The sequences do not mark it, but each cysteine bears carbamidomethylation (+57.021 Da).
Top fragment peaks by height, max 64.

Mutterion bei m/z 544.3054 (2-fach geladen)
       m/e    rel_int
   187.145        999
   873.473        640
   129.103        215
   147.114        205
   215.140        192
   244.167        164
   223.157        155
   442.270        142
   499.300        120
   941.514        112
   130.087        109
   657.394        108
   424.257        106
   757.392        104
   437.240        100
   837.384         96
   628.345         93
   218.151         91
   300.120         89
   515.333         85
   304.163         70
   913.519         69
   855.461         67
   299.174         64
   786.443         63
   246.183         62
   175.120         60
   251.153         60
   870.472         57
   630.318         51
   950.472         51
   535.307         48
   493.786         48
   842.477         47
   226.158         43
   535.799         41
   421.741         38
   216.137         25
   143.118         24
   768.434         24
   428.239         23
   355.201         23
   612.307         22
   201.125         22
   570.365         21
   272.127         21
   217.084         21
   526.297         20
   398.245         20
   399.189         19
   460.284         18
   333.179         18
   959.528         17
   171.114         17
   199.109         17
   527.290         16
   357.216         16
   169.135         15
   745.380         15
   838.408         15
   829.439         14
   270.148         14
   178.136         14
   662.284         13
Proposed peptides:
  TLSESKPTPK, firm
PTMs: none; Calculated mass: 1086.5921 Da; Matched intensity: 64%; Backbone bonds with an ion: 8 of 9; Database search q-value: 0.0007; Neutral mass: 1086.596 Da; Residues the ladder does not order: P7-T8
Labelled peaks: 129.103 y1-18; 130.087 y1-17; 147.114 y1; 171.114 internal-PT-28; 187.145 a2; 199.109 internal-PT; 201.125 internal-LS; 215.140 b2; 216.137 internal-SK; 217.084 internal-SE; 226.158 y2-18; 244.167 y2; 424.257 y4-18; 428.239 y8-18^2; 437.240 y8^2; 442.270 y4; 493.786 y9^2; 535.307 parent-18^2; 535.799 parent-17^2; 570.365 y5; 657.394 y6; 768.434 y7-18; 786.443 y7; 855.461 y8-18; 873.473 y8

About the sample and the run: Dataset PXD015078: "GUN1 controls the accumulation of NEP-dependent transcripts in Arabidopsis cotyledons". The sample was taken from Arabidopsis thaliana. Sample conditions: strain: Col-0; genotype: wild type; material: seedlings (cotyledons); treatment: lincomycin; time: 6 days after sowing; extract: soluble protein fraction. Digested with trypsin. Spectra were acquired on Q Exactive.